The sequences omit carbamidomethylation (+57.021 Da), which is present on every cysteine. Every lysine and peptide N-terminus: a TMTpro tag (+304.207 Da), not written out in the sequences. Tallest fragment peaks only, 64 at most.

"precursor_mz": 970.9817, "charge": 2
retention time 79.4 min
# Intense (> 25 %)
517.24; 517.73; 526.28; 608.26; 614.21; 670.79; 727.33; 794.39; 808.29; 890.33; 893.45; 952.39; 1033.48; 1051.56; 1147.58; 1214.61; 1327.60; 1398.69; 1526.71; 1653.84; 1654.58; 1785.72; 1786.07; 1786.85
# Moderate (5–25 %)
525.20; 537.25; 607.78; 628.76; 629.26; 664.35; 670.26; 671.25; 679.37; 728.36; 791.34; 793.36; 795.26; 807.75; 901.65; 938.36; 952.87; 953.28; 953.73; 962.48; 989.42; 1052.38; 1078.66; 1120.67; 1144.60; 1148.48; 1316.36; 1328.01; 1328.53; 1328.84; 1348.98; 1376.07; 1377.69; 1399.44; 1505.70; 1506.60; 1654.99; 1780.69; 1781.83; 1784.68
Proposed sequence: MTAADGTVYIAQQMH
Confidence: 0.99
Matched intensity: 52%
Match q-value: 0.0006
Neutral mass: 1939.949 Da
Specificity: one end was not made by the enzyme
Order not shown by the fragments: G6-T7, Q13-M14
Assigned peaks: 525.20 [y4-H2O], 537.25 [b2], 608.26 [b3], 614.21 [y5], 679.37 [b4], 727.33 [y6], 794.39 [b5], 795.26 [b5 M+1], 890.33 [y7], 952.39 [b7], 989.42 [y8], 1033.48 [b8-H2O], 1051.56 [b8], 1052.38 [b8 M+1], 1147.58 [y10], 1148.48 [y10 M+1], 1214.61 [b9], 1327.60 [b10], 1398.69 [b11], 1505.70 [y14], 1506.60 [y14 M+1], 1526.71 [b12], 1785.72 [b14]

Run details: Sample species: Macaca mulatta. Sample conditions: run type: fraction series; material: seminal fluid; mixed conditions: pre-THC, moderate THC, heavy THC and post-discontinuation samples plus pooled reference. Cleaved with trypsin. Measured on Orbitrap Fusion. Fragment masses are of low resolution, good to about 0.5 m/z.